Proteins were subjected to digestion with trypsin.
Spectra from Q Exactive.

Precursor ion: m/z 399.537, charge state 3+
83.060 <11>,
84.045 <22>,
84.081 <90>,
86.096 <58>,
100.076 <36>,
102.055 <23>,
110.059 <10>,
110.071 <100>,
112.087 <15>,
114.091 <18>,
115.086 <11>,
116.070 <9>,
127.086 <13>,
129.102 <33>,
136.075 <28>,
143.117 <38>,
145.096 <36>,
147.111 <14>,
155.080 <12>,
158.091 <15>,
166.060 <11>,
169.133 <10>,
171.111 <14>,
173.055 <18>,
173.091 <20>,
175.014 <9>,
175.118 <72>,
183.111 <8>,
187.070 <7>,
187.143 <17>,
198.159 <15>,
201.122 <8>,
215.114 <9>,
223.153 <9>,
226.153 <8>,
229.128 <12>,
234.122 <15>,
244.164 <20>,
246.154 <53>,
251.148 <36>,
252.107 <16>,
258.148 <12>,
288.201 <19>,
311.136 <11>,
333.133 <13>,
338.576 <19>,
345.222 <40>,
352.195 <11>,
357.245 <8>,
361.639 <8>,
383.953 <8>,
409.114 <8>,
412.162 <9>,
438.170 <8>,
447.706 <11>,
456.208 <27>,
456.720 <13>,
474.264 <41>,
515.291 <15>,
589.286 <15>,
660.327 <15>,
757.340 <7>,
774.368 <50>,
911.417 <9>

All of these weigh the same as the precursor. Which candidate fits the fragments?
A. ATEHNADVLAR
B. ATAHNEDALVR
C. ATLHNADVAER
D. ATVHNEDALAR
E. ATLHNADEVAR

ATLHNADEVAR, labeled E. Ion matches (b and y): 3 for A, 2 for B, 7 for C, 3 for D and 9 for E.

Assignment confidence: 0.99
Fragment matches: 84.05 is imm E-H2O | 86.10 is imm L/I | 102.06 is imm E | 110.07 is imm H | 112.09 is imm R-NH3 | 143.12 is internal VA-CO | 145.10 is a2 | 155.08 is b2-H2O | 158.09 is y1-NH3 | 171.11 is internal VA | 173.09 is b2 | 175.12 is y1 | 187.07 is internal AD | 223.15 is internal LH-CO | 229.13 is y2-NH3 | 246.15 is y2 | 251.15 is internal LH | 252.11 is internal HN | 345.22 is y3 | 352.20 is internal TLH | 438.17 is internal HNAD | 447.71 is y8-NH3²⁺ | 474.26 is y4 | 589.29 is y5 | 660.33 is y6 | 757.34 is y7-NH3 | 774.37 is y7 | 911.42 is y8